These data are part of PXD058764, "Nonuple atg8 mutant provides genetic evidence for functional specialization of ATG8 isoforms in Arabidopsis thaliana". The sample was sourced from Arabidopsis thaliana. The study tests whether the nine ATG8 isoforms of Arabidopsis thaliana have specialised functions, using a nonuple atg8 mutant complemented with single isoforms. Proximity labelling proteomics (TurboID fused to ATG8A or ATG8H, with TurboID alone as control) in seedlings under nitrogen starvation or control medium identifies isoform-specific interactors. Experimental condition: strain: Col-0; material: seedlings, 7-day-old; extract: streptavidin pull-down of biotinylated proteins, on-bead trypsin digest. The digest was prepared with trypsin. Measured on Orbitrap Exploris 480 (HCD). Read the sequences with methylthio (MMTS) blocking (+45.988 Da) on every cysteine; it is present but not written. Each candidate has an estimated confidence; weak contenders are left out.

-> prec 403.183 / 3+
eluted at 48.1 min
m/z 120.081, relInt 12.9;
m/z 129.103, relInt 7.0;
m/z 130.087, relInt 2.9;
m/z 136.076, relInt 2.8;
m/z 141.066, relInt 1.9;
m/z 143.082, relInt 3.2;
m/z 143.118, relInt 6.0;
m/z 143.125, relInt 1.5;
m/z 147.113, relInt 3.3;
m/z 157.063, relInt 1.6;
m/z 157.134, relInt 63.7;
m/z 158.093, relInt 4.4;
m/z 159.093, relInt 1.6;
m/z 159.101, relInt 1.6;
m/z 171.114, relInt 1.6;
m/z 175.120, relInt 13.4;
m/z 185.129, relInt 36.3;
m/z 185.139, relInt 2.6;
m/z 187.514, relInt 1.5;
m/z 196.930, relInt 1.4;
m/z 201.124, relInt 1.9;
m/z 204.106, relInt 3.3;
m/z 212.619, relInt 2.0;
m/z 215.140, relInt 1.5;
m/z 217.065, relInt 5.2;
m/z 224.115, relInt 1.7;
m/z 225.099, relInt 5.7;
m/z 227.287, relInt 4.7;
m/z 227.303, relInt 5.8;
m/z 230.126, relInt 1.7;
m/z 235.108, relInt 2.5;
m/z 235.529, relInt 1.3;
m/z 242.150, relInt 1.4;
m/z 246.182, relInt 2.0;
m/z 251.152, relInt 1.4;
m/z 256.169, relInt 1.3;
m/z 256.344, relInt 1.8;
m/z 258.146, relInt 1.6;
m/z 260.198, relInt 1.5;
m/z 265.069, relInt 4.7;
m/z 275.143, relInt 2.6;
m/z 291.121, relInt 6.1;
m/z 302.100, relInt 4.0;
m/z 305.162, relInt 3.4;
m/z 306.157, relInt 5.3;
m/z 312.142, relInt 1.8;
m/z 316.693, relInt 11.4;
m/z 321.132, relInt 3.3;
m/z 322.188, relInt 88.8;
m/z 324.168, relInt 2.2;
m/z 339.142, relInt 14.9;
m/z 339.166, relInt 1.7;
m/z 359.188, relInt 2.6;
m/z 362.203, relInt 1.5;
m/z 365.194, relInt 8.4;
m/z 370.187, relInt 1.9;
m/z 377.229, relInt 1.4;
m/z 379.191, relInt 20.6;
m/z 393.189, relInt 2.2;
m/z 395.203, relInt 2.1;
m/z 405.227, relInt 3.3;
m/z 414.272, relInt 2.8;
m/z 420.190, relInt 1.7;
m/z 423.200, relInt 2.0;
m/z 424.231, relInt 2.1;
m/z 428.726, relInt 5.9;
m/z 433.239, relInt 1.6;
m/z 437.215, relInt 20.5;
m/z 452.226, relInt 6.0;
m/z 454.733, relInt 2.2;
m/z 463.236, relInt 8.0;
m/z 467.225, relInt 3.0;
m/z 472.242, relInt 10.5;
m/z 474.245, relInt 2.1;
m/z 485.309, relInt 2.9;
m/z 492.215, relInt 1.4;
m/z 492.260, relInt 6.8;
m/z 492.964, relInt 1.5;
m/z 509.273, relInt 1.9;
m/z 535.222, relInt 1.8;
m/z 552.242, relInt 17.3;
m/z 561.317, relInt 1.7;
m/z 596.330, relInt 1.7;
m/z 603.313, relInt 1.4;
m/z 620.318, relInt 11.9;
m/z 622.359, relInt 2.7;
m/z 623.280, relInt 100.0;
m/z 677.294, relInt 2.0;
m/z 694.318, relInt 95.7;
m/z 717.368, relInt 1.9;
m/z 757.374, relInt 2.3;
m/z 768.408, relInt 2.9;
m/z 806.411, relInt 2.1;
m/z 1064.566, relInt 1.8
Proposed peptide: HSNIPAHVSPC
Estimated confidence: strong, 85%
Competing matches: none of these [very weak, 15%]
Modified residues: only the fixed ones | Calculated monoisotopic mass: 1206.5274 Da | Bond coverage: 8 of 10 | Precursor neutral mass: 1206.527 Da | Peptide ends: one end was not made by the enzyme | Stretches of unproven order: H1-S2, P10-C11
Peak identities: y2 at 265.07 | b2 at 225.10 | b3 at 339.14 | b4 at 452.23 | b5++ at 275.14 | b6 at 620.32 | b7 at 757.37 | b7++ at 379.19 | b8++ at 428.73 | b9++ at 472.24 | b3-H2O at 321.13 | b7-H2O++ at 370.19 | b9-H2O++ at 463.24 | a4 at 424.23